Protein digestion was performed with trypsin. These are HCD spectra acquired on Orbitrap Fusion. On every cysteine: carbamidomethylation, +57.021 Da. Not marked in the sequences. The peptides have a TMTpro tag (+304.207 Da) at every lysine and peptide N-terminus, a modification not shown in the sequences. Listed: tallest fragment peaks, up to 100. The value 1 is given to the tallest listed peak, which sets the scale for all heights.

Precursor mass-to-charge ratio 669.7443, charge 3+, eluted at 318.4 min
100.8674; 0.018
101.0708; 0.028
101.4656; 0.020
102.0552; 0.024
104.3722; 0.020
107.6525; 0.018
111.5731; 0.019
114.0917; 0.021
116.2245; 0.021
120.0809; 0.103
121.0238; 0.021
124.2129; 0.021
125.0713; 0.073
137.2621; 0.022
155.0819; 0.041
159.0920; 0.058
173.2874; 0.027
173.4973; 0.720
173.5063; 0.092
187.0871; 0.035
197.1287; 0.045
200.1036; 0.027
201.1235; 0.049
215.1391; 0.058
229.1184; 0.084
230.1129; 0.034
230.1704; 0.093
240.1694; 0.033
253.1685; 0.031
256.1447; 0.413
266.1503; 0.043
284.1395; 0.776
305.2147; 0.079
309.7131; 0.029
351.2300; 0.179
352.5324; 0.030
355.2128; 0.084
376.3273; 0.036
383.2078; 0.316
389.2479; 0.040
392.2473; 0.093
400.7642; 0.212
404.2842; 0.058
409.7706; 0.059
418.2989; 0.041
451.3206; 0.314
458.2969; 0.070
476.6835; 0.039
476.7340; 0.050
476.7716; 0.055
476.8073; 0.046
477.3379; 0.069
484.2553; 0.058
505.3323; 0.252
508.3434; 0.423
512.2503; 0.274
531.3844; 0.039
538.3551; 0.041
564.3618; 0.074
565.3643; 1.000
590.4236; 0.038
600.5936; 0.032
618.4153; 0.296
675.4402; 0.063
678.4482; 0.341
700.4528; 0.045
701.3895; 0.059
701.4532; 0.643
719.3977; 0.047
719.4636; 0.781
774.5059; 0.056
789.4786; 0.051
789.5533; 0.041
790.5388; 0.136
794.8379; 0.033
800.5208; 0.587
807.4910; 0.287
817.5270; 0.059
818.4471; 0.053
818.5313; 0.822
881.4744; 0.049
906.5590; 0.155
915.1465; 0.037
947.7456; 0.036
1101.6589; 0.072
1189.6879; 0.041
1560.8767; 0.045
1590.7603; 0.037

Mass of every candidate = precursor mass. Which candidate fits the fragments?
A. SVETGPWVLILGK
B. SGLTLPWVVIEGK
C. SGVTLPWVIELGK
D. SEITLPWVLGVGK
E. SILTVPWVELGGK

Which one? E, SILTVPWVELGGK. Ion matches (b and y): 3 for A, 3 for B, 3 for C, 3 for D and 13 for E.

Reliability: 99%
Labelled peaks: 102.0552 -> imm. E; 159.0920 -> imm. W; 197.1287 -> VP internal; 201.1235 -> TV internal; 215.1391 -> LT internal; 229.1184 -> VE internal; 256.1447 -> PW-CO internal; 284.1395 -> PW internal; 305.2147 -> cleaved tag; 383.2078 -> VPW internal; 392.2473 -> b_1; 451.3206 -> y_1; 477.3379 -> a_2; 484.2553 -> TVPW internal; 505.3323 -> b_2; 508.3434 -> y_2; 512.2503 -> PWVE internal; 565.3643 -> y_3; 590.4236 -> a_3; 618.4153 -> b_3; 678.4482 -> y_4; 701.4532 -> b_4-H2O; 719.4636 -> b_4; 789.4786 -> y_5-H2O; 790.5388 -> a_5; 800.5208 -> b_5-H2O; 807.4910 -> y_5; 818.5313 -> b_5; 906.5590 -> y_6; 1101.6589 -> b_7; 1189.6879 -> y_8